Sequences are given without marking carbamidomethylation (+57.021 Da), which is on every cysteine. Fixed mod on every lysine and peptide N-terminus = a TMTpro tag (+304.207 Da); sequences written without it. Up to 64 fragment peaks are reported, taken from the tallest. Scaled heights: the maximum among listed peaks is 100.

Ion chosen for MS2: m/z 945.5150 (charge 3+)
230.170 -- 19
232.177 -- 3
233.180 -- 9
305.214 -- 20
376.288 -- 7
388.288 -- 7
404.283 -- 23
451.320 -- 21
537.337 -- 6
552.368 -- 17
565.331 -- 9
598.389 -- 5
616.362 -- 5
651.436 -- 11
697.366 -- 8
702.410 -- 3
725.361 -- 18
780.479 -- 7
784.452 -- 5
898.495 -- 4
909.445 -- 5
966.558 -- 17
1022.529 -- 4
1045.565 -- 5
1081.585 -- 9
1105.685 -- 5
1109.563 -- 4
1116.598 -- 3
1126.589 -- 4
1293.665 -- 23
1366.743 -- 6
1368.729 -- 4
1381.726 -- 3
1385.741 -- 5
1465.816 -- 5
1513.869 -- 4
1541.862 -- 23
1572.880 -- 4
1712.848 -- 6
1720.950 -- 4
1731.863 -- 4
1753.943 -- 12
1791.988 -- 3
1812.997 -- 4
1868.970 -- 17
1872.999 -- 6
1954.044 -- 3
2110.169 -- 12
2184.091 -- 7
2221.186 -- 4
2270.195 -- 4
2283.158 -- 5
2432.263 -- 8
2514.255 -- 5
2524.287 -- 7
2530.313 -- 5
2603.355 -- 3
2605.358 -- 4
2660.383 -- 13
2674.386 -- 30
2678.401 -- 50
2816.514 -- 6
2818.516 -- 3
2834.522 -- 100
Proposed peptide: PYCPSLSKPDDWEVTK
Reliability: 99%
Lower-ranked matches: -
Mods: only the fixed ones
Formula: C110[13C]21H203N23[15N]6O37S
Calculated monoisotopic mass: 2833.5142 Da
Error: +3.2 ppm
Matched intensity: 56%
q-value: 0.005
Protein match: Betaine--homocysteine S-methyltransferase 1 (LOC103049200, A0A9F2R9G4)
Location: 363-378
Species: Python bivittatus
Precursor neutral mass: 2833.523 Da
Order taken from the database: P1-Y2, P4-S5, P9-D10
Peak labels: 305.214 whole tag, 451.320 y1, 537.337 a2, 552.368 y2, 565.331 b2, 651.436 y3, 697.366 a3, 725.361 b3, 780.479 y4, 898.495 y10-17^2, 909.445 b5, 966.558 y5, 1022.529 b6, 1081.585 y6, 1109.563 b7, 1126.589 y14-18^2, 1293.665 y8, 1513.869 a8, 1541.862 b8, 1753.943 b10, 1812.997 y10, 1868.970 b11, 2110.169 y13, 2184.091 b13, 2270.195 y14, 2283.158 b14, 2834.522 precursor

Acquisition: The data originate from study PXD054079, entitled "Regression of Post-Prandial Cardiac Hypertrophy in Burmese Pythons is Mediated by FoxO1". This one is from Python bivittatus. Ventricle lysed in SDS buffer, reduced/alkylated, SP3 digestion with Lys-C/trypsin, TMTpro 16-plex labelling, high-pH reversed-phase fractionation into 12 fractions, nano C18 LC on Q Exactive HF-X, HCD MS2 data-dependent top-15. The sample: material: heart ventricle tissue; mixed: pooled feeding timepoints (TMT multiplex). Proteins were cut into peptides with trypsin. Data were collected on Q Exactive HF-X. Note that fragments of known charge are reported as if singly charged.